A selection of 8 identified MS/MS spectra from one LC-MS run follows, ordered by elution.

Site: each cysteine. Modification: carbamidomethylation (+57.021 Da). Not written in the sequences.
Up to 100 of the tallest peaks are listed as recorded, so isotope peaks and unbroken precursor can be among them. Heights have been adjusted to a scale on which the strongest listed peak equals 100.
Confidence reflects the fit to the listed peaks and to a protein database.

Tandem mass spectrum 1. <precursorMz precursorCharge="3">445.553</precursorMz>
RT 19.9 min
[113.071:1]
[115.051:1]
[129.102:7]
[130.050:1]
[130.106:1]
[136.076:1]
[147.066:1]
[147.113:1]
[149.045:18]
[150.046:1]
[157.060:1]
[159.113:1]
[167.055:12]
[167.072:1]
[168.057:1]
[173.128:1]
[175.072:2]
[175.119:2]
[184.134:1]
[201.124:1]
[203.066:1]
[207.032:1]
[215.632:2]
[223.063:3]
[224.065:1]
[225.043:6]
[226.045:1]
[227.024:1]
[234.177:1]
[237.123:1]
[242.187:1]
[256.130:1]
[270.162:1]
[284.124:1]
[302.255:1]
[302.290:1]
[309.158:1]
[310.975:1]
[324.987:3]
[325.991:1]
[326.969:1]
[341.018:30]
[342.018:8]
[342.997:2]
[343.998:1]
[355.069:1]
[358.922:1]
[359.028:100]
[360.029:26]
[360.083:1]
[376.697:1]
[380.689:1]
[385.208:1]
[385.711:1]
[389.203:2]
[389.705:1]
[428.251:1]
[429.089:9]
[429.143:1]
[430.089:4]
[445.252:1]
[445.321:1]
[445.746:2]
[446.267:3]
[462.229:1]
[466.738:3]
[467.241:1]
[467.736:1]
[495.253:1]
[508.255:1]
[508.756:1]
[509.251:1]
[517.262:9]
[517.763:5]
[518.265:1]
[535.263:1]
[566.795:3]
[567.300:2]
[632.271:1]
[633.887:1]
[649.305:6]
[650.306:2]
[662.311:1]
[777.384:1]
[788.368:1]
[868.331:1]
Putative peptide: DSVTYTEHARR - 90%
Modified residues: none
Ions assigned: 136.076 imm Y, 175.072 a2, 175.119 y1, 203.066 b2, 270.162 y4^2, 284.124 b3-H2O, 376.697 y6-NH3^2, 385.208 y6^2, 385.711 y6^2 13C, 466.738 y7^2, 467.241 y7^2 13C, 508.255 y8-H2O^2, 517.262 y8^2, 517.763 y8^2 13C, 518.265 y8^2 13C2, 566.795 y9^2, 567.300 y9^2 13C

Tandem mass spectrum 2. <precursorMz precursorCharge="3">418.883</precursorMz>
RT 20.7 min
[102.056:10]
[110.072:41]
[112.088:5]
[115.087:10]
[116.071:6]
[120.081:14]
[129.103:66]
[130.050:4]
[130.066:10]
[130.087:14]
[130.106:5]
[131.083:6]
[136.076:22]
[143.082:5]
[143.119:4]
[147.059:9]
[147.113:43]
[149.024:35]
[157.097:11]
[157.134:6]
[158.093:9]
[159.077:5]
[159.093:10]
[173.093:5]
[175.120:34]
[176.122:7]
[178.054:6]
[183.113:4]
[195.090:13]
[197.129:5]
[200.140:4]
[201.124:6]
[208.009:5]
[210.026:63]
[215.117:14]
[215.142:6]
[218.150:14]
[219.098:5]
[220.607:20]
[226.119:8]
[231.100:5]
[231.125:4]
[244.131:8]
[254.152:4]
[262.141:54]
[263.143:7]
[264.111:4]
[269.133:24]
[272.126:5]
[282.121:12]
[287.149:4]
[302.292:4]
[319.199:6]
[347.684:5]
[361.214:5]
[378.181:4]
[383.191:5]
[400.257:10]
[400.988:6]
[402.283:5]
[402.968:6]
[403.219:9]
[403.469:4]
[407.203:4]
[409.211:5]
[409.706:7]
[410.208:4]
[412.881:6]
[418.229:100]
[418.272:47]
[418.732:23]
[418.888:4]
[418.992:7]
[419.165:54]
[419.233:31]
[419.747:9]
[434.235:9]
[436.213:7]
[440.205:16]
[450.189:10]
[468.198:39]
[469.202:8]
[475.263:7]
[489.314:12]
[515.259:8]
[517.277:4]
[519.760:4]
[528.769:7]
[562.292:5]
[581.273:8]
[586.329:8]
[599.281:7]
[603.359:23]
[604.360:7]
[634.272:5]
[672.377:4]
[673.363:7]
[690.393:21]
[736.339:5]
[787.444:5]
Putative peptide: HGSWPSNSVRK - 99%
Modified residues: none
Ions assigned: 110.072 imm H, 112.088 imm R-NH3, 129.103 y1-H2O, 130.087 y1-NH3, 147.113 y1, 159.093 imm W, 195.090 b2, 264.111 b3-H2O, 282.121 b3, 402.283 y3, 412.881 prec-H2O^3, 440.205 a4, 450.189 b4-H2O, 468.198 b4, 469.202 b4 13C, 489.314 y4, 586.329 y5-NH3, 603.359 y5, 604.360 y5 13C, 634.272 b6-H2O, 672.377 y6-H2O, 673.363 y6-NH3, 690.393 y6, 787.444 y7

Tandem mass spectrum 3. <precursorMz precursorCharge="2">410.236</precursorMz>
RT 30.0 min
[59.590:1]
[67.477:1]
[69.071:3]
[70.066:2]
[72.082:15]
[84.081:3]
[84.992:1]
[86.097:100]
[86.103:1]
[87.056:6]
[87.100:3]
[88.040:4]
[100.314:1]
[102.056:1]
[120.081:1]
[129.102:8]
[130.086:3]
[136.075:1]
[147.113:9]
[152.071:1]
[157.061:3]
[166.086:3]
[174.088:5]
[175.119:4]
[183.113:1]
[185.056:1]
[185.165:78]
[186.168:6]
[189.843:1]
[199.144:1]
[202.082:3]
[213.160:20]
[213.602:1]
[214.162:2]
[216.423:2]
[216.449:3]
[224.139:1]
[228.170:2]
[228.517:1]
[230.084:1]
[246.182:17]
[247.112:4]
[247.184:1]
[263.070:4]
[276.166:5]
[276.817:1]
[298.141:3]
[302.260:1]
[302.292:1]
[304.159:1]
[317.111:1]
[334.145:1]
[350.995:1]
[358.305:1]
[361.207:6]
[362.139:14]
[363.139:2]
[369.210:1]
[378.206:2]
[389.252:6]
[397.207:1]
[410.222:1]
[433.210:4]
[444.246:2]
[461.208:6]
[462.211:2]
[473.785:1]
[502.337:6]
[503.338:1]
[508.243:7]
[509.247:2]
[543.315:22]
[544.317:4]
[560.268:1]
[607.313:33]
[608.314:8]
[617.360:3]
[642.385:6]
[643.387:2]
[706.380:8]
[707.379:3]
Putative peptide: IVVM[Oxidation]DVK - 99%
Modified residues: oxidation on M4
Ions assigned: 72.082 imm V, 84.081 imm K-NH3, 86.097 imm L/I, 87.100 imm L/I 13C, 88.040 imm D, 129.102 y1-H2O, 130.086 y1-NH3, 147.113 y1, 185.165 a2, 186.168 a2 13C, 199.144 int(VV), 213.160 b2, 214.162 b2 13C, 228.170 y2-H2O, 246.182 y2, 247.112 int(VM[Oxidation]), 247.184 y2 13C, 263.070 int(M[Oxidation]D), 304.159 y5^2, 361.207 y3, 362.139 int(VM[Oxidation]D), 363.139 int(VM[Oxidation]D) 13C, 444.246 y4-CH4SO, 461.208 int(VVM[Oxidation]D), 462.211 int(VVM[Oxidation]D) 13C, 508.243 y4, 509.247 y4 13C, 543.315 y5-CH4SO, 544.317 y5-CH4SO 13C, 607.313 y5, 608.314 y5 13C, 642.385 y6-CH4SO, 643.387 y6-CH4SO 13C, 706.380 y6, 707.379 y6 13C

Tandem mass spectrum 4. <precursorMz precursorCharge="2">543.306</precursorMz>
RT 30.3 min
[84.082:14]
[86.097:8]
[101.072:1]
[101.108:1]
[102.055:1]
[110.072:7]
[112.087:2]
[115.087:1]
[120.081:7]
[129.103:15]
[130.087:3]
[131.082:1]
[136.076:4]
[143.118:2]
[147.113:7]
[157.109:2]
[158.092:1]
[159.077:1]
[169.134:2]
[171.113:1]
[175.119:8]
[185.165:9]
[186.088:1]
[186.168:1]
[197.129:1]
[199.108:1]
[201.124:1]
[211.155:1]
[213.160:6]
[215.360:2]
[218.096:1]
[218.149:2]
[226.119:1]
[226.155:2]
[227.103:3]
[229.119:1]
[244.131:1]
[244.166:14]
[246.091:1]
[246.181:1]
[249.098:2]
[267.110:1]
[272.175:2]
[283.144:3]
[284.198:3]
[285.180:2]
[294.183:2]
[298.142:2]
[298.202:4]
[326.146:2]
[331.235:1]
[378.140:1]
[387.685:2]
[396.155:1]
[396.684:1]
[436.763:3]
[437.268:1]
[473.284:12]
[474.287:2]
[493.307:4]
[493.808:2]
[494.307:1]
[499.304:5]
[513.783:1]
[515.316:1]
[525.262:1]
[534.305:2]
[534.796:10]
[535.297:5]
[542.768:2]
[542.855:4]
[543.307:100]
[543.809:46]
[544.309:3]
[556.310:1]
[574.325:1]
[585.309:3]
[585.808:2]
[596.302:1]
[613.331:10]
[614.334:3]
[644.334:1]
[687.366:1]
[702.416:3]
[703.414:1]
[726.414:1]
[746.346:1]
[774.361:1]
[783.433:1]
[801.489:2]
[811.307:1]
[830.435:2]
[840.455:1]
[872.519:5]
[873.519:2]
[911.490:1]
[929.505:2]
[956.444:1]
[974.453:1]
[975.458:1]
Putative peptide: RVLEDLGQR - 99%
Modified residues: none
Ions assigned: 86.097 imm L/I, 101.072 imm Q, 102.055 imm E, 112.087 imm R-NH3, 157.109 y1-H2O, 158.092 y1-NH3, 175.119 y1, 473.284 y4, 474.287 y4 13C, 534.305 prec-H2O^2, 534.796 prec-NH3^2, 535.297 prec-NH3^2 13C, 543.307 prec^2, 543.809 prec^2 13C, 544.309 prec^2 13C2, 596.302 b5-NH3, 613.331 b5, 614.334 b5 13C, 726.414 b6, 783.433 b7, 830.435 y7, 911.490 b8, 929.505 y8
Apparently also in the isolation window: VLAVKQDLAK, 2+, precursor 542.84. Ions: 147.113 y1, 213.160 b2, 218.149 y2, 284.198 b3, 331.235 y3, 702.416 y6, 801.489 y7, 872.519 y8

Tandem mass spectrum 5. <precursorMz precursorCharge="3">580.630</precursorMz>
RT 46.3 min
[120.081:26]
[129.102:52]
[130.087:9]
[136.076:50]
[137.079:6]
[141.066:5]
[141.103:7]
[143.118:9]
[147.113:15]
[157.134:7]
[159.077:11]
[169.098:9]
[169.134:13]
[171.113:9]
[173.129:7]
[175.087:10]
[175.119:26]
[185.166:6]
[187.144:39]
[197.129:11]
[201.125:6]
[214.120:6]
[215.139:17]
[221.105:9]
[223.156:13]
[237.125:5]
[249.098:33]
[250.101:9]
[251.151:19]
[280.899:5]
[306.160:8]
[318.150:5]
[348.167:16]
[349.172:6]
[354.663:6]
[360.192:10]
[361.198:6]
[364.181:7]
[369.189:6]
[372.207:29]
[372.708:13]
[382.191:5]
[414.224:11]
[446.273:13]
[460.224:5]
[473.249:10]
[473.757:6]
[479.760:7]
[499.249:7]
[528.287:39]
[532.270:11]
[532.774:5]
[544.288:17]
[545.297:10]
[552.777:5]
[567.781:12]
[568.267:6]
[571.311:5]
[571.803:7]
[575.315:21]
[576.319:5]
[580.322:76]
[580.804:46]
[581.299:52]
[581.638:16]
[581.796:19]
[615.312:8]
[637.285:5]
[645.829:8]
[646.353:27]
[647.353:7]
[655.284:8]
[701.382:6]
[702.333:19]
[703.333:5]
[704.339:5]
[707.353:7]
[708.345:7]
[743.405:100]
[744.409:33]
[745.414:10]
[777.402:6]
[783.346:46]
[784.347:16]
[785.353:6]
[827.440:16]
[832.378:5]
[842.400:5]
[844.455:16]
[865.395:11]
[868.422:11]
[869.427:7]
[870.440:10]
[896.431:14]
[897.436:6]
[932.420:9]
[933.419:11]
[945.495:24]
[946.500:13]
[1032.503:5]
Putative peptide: HLMGESAGLTPAEATVR - 99%
Modified residues: none
Ions assigned: 175.119 y1, 223.156 a2, 251.151 b2, 354.663 b7-H2O^2, 364.181 b3-H2O, 372.207 y7^2, 372.708 y7^2 13C, 382.191 b3, 446.273 y4, 575.315 y5, 576.319 y5 13C, 646.353 y6, 647.353 y6 13C, 655.284 b6, 743.405 y7, 744.409 y7 13C, 745.414 y7 13C2, 783.346 b8, 784.347 b8 13C, 785.353 b8 13C2, 844.455 y8, 870.440 prec^2, 896.431 b9, 897.436 b9 13C

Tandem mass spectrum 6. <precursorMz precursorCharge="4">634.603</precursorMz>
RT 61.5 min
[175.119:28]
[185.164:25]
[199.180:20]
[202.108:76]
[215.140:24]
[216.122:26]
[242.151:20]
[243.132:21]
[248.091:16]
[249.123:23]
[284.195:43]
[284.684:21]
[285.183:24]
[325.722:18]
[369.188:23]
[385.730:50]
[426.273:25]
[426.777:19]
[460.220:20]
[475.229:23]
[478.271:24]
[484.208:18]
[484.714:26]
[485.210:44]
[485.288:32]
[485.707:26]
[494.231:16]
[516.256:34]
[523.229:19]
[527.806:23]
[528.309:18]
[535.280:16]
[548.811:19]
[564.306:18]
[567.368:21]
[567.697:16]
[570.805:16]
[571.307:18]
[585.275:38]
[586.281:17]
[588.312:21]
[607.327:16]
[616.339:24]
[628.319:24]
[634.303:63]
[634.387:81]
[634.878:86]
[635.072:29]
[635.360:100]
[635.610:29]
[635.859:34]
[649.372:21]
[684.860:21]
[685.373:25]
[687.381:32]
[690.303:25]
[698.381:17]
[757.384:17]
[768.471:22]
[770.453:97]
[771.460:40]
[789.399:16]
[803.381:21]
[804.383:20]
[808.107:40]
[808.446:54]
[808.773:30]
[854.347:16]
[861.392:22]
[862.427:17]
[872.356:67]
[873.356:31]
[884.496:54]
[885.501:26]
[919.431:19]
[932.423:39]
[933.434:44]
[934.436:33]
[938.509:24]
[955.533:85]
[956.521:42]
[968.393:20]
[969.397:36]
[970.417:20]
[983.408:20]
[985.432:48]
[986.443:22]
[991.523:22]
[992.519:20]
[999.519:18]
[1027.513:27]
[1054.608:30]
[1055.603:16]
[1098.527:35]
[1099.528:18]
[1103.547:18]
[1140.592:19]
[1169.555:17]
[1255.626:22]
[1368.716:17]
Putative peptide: IGAQLERTEAAVELVANPQLKER - 99%
Modified residues: none
Ions assigned: 175.119 y1, 242.151 b3, 284.195 int(LVA), 385.730 y6^2, 478.271 y8^2, 527.806 y9^2, 528.309 y9^2 13C, 535.280 b10^2, 570.805 b11^2, 571.307 b11^2 13C, 684.860 b13^2, 770.453 y6, 771.460 y6 13C, 808.107 y22^3, 808.446 y22^3 13C, 808.773 y22^3 13C2, 884.496 y7, 885.501 y7 13C, 938.509 y8-NH3, 955.533 y8, 1054.608 y9, 1055.603 y9 13C, 1140.592 b11, 1368.716 b13

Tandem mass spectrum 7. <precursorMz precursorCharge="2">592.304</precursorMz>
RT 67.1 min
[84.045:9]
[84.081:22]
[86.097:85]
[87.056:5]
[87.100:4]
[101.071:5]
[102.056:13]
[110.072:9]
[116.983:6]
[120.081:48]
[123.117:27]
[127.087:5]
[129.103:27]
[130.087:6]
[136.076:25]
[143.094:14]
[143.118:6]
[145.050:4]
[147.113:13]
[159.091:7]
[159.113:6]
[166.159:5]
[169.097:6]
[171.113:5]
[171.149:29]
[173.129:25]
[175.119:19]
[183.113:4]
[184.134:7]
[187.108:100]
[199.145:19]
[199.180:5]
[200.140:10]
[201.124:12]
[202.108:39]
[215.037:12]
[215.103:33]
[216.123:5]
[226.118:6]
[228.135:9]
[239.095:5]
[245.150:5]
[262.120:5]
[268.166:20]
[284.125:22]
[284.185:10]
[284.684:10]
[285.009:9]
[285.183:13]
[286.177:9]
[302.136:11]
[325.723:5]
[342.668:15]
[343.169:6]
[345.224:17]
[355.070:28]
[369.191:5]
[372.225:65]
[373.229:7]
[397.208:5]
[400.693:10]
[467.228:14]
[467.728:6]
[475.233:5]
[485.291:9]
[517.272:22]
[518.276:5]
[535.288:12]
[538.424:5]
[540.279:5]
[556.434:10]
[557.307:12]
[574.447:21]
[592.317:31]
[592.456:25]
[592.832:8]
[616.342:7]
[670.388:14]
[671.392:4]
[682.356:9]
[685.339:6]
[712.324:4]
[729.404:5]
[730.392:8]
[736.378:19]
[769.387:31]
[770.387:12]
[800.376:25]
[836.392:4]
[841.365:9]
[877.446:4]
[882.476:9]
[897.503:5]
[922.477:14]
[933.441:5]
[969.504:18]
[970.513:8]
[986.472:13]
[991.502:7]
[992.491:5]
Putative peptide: DVSLSFYPGAK - 99%
Modified residues: none
Ions assigned: 84.081 imm K-NH3, 86.097 imm L/I, 87.100 imm L/I 13C, 120.081 imm F, 129.103 y1-H2O, 130.087 y1-NH3, 136.076 imm Y, 147.113 y1, 187.108 a2, 200.140 y2-H2O, 201.124 y2-NH3, 215.103 b2, 226.118 int(PGA), 284.125 b3-H2O, 302.136 b3, 372.225 y4, 373.229 y4 13C, 397.208 b4-H2O, 535.288 y5, 682.356 y6, 769.387 y7, 770.387 y7 13C, 882.476 y8, 969.504 y9, 970.513 y9 13C

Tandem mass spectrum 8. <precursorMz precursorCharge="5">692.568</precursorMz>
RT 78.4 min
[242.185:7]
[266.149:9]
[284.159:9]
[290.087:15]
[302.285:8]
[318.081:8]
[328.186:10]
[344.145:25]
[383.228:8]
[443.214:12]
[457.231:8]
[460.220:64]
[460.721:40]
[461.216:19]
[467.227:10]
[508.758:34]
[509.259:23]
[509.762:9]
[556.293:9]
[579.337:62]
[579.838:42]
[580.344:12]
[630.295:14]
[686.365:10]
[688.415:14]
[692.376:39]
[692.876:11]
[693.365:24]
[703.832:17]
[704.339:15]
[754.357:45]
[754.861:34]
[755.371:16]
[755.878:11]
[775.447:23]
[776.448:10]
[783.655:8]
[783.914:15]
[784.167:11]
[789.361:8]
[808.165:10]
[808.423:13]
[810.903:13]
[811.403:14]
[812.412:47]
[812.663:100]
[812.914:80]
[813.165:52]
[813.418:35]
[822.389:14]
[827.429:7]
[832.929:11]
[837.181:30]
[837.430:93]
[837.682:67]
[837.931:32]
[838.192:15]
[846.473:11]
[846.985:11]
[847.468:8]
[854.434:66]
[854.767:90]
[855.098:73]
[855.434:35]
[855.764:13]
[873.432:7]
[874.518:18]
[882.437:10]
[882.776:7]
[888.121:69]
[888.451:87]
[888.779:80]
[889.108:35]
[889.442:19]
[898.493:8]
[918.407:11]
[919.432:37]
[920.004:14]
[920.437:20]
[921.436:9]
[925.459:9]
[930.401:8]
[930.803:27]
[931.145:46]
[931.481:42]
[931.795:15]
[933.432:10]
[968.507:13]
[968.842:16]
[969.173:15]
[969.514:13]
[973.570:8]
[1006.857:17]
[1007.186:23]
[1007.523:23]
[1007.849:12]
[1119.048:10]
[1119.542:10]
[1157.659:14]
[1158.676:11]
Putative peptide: IVDIDLKTPARPPAFGFITFQDARDAEEAVR - 99%
Modified residues: none
Ions assigned: 266.149 int(PPA), 328.186 b3, 344.145 int(DID), 443.214 int(VDID), 457.231 y4-NH3, 508.758 y9^2, 509.259 y9^2 13C, 509.762 y9^2 13C2, 556.293 b5, 630.295 y11^2, 703.832 y12^2, 704.339 y12^2 13C, 754.357 y13^2, 754.861 y13^2 13C, 789.361 y7, 810.903 y14^2, 811.403 y14^2 13C, 846.473 b16^2, 854.434 y23^3, 854.767 y23^3 13C, 855.098 y23^3 13C2, 855.434 y23^3 13C3, 888.121 y24^3, 888.451 y24^3 13C, 888.779 y24^3 13C2, 889.108 y24^3 13C3, 920.004 b17^2, 930.803 y25^3, 931.145 y25^3 13C, 931.481 y25^3 13C2, 968.507 y26^3, 968.842 y26^3 13C, 969.173 y26^3 13C2, 969.514 y26^3 13C3, 1006.857 y27^3, 1007.186 y27^3 13C, 1007.523 y27^3 13C2, 1007.849 y27^3 13C3, 1119.048 y20^2, 1119.542 y20^2 13C

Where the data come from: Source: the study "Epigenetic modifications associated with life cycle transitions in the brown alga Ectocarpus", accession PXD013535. The sample under study is from Ectocarpus siliculosus. Recorded for this sample: strain: Ec32; material: histones from isolated nuclei; extract: acid-extracted histones, SDS-PAGE gel band, protease digest. Protein digestion was performed with trypsin. MS2 spectra: HCD, acquired on Q Exactive HF-X.